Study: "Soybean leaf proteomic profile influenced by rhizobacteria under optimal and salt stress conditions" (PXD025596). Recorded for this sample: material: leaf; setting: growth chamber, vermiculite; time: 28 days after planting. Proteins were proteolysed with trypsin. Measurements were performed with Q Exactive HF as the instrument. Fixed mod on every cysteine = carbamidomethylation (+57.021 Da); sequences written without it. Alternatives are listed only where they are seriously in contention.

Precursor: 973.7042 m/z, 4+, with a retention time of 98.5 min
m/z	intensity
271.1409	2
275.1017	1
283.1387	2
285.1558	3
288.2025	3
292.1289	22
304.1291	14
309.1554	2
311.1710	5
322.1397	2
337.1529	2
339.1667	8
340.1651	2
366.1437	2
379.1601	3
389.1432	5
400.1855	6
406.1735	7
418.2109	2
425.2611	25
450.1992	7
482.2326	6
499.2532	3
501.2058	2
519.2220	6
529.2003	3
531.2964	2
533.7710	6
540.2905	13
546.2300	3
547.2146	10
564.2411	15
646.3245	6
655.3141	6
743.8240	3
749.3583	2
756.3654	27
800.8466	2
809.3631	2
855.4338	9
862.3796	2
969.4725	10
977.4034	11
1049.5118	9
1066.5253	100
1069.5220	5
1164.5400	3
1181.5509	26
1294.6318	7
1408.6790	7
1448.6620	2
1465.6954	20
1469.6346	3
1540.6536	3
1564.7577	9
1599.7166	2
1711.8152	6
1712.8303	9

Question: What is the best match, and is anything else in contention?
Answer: ASYQNPQGAQNEHDPNNTTIFVGNLDPNVTDDHLR [confident, 99%]

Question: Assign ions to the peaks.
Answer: 288.20 = y2, 425.26 = y3, 540.29 = y4, 655.31 = y5, 756.37 = y6, 855.43 = y7, 969.47 = y8, 1066.53 = y9, 533.77 = y9++, 1181.55 = y10, 1294.63 = y11, 1408.68 = y12, 1465.70 = y13, 1564.76 = y14, 1711.82 = y15, 322.14 = b3, 450.20 = b4, 564.24 = b5, 1540.65 = b14, 1164.54 = b21++, 1049.51 = y9-NH3, 1448.66 = y13-NH3, 1712.83 = y31-H2O++, 304.13 = b3-H2O, 546.23 = b5-H2O, 547.21 = b5-NH3, 271.14 = VGN internal, 283.14 = PQG internal, 285.16 = GNL internal, 292.13 = YQ internal, 311.17 = PNV internal, 379.16 = SYQ internal, 406.17 = YQN internal, 418.21 = FVGN internal, 482.23 = PQGAQ internal

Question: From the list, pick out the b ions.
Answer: b3, b4, b5, b14 and b21.

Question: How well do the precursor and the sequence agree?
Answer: With a calculated m/z of 973.7034, the error comes to +0.8 ppm.

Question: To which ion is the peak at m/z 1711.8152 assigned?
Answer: m/z: 1711.8152 | Ion: y15 | Description: the last 15 residues (FVGNLDPNVTDDHLR), charge 1+

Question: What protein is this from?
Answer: RRM domain-containing protein (LOC100796848, I1MR65), residues 248 to 282; the same sequence is also encoded elsewhere (other genes: 1).